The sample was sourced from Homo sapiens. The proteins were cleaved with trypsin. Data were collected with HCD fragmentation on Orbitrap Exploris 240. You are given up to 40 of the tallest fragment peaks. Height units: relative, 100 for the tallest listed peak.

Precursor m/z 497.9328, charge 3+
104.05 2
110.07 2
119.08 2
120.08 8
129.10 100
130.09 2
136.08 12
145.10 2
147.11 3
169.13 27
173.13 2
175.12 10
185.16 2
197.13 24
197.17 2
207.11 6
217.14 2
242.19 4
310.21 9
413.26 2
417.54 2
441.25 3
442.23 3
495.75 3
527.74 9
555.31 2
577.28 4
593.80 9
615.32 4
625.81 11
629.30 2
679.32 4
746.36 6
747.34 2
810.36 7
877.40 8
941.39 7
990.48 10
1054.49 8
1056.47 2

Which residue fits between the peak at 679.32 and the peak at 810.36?
A gap of 131.04 fits methionine (M), residue mass 131.04.

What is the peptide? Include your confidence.
* IKPVLMMNKM[Oxidation]DR: 0.95

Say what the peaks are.
104.05 imm M | 175.12 y1 | 242.19 b2 | 417.54 y10^3 | 495.75 y8-64^2 | 527.74 y8^2 | 577.28 y9^2 | 593.80 y10-64^2 | 615.32 y5-64 | 625.81 y10^2 | 679.32 y5 | 746.36 y6-64 | 810.36 y6 | 877.40 y7-64 | 941.39 y7 | 990.48 y8-64 | 1054.49 y8